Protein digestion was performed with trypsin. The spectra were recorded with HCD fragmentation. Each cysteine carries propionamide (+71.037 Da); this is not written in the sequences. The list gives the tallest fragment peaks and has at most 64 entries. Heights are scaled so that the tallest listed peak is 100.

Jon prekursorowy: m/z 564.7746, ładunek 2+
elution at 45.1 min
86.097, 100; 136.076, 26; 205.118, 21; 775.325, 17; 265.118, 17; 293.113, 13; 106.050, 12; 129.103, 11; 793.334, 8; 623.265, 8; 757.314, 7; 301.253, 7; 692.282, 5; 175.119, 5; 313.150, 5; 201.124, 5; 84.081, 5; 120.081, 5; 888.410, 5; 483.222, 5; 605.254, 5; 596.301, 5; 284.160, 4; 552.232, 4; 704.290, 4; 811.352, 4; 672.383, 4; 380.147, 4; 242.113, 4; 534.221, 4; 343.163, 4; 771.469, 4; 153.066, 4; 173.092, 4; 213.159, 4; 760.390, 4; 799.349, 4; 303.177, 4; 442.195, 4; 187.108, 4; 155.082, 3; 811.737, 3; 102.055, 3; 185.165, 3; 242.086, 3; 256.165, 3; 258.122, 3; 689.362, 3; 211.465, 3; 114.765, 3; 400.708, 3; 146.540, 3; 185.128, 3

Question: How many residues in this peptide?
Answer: A total of 11 residues.

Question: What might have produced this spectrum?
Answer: YESATASTLVS
Match confidence: near certain, 99%

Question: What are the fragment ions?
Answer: 86.097 imm L/I, 102.055 imm E, 106.050 y1, 136.076 imm Y, 155.082 internal AT-18, 173.092 internal AT, 185.165 internal LV-28, 187.108 y2-18, 205.118 y2, 213.159 internal LV, 265.118 a2, 293.113 b2, 380.147 b3, 534.221 b5-18, 552.232 b5, 605.254 b6-18, 623.265 b6, 692.282 b7-18, 793.334 b8-18, 811.352 b8

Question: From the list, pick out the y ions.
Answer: y1 and y2.

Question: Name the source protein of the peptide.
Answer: Small ribosomal subunit protein uS15 N-terminal domain-containing protein (PANT1444_LOCUS15265, A0A7S0HSF7, Phaeocystis antarctica), residues 141 to 151.

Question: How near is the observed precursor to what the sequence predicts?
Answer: The error is 0.0 ppm relative to the theoretical m/z of 564.7746.

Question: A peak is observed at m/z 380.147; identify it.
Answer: Identity of m/z 380.147: b3 - the first 3 residues (YES), charge 1+.